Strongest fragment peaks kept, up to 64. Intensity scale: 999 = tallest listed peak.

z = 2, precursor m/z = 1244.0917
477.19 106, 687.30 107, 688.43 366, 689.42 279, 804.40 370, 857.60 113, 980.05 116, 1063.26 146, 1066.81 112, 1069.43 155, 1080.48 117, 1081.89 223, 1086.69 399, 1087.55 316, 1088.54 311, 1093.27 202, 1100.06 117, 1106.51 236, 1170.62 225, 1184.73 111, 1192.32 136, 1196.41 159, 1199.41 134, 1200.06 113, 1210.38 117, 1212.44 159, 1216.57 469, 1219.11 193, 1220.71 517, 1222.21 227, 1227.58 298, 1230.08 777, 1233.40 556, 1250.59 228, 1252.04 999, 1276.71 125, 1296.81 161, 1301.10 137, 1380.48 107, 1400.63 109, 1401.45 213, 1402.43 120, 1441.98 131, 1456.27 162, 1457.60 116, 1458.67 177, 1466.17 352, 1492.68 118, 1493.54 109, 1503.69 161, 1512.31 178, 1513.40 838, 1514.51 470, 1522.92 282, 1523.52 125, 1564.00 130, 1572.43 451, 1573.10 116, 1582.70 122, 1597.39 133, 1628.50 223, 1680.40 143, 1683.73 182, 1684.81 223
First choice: DNFMSAEEALEYGLIDQIVSSR (0.90)
Formula: C107H167N27O39S | Calculated monoisotopic mass: 2486.1635 Da | Error: +2.1 ppm | Matched intensity: 11% | Cleavages seen: 6 of 21 | Neutral mass: 2486.169 Da | Residues whose order the peaks leave open: D1-E8, L10-E11, D16-R22
Interpreted peaks: 804.40: y7, 1250.59: y11, 1684.81: b15 iso1, 1683.73: b15, 1564.00: y14, 1492.68: y13, 1080.48: a10, 1457.60: b13, 1493.54: y13 iso1, 1400.63: b12

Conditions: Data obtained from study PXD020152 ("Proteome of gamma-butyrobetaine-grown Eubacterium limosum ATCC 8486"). The sample was taken from Eubacterium limosum. Sample details: strain: ATCC 8486; genome: CP019962.1; material: cells; treatment: gamma-butyrobetaine as growth substrate; dose: 50 mM; medium: defined anaerobic low salt medium. Digestion protease: trypsin. Analysis was carried out on Orbitrap Fusion. Fragment masses are of low resolution, good to about 0.5 m/z.